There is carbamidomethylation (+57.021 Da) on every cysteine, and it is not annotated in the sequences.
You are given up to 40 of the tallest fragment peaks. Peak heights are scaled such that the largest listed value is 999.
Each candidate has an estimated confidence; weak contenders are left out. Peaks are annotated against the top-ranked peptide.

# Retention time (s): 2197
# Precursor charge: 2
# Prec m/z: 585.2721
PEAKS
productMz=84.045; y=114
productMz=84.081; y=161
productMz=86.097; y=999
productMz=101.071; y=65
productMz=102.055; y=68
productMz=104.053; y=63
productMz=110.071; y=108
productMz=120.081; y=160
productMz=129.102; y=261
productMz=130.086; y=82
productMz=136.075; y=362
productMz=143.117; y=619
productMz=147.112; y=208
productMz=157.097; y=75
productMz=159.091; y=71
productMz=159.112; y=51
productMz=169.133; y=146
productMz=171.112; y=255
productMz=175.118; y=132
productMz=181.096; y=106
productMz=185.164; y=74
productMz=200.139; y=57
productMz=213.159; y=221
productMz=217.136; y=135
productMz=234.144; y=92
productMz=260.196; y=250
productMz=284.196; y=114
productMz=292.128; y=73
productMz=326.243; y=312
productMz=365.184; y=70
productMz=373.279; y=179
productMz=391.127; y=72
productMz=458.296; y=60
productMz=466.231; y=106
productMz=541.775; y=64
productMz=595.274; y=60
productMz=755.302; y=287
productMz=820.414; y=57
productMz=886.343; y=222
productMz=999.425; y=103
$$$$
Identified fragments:
86.097  imm L/I
143.117  a2
755.302  y6
129.102  y1-18
171.112  b2
886.343  y7
147.112  y1
84.081  imm K-17
84.045  imm E-18
284.196  b3
466.231  y4
999.425  y8
234.144  y2
130.086  y1-17
391.127  internal CET
365.184  y3
102.055  imm E
104.053  imm M
595.274  y5
Peptide: GILMCETMSK (confidence 99%)
Monoisotopic mass: 1168.5290 Da
Precursor mass error: +0.5 ppm
Share of listed intensity explained: 59%
Backbone bonds with an ion: 8 of 9
Measured neutral mass: 1168.530 Da
Order not fixed by the main ion series: G1-I2

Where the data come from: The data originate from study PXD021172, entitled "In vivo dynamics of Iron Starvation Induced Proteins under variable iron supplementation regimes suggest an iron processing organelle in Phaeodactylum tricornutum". Taxon: Phaeodactylum tricornutum. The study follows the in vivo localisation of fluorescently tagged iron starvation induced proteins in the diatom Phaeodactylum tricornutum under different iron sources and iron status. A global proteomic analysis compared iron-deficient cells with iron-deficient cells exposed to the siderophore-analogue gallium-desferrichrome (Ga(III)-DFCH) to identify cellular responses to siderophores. The sample: material: cells. The protease used was trypsin. Note that the instrument was Q Exactive Plus.